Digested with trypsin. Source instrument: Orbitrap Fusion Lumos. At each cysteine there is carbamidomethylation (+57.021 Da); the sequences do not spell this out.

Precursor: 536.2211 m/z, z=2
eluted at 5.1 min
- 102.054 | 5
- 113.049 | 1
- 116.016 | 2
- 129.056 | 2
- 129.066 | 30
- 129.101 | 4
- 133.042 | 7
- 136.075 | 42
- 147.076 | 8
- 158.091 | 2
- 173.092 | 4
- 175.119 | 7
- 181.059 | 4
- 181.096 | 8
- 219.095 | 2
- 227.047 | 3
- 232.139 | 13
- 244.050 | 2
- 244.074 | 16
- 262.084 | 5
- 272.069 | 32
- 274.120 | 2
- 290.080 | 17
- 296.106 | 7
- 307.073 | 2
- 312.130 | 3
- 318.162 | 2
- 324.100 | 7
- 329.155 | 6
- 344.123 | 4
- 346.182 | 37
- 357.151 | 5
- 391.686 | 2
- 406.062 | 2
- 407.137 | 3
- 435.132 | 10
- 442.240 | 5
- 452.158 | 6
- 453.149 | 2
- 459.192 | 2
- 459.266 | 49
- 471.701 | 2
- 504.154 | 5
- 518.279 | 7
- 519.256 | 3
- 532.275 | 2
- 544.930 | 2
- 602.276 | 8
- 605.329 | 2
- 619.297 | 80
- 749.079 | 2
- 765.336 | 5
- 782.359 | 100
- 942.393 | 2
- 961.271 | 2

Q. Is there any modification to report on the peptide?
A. The answer is no.

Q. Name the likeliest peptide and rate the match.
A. ECYCLNGR (99%)

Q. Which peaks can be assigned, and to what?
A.
102.05: a1
133.04: imm(C(cam))
136.08: imm(Y)
158.09: y1-NH3
175.12: y1
232.14: y2
262.08: a2
272.07: b2-H2O
274.12: internal CL
290.08: b2
296.11: internal CY-CO
324.10: internal CY
329.16: y3-NH3
346.18: y3
391.69: y6++
435.13: b3-H2O
442.24: y4-NH3
459.27: y4
471.70: y7++
602.28: y5-NH3
619.30: y5
765.34: y6-NH3
782.36: y6
942.39: y7

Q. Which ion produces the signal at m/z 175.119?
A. m/z 175.119 is assigned as y1, that is, the last residue (R), charge 1+.

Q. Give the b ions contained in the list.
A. b2.

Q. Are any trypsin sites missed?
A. No missed sites.

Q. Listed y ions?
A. y1, y2, y3, y4, y5, y6 and y7.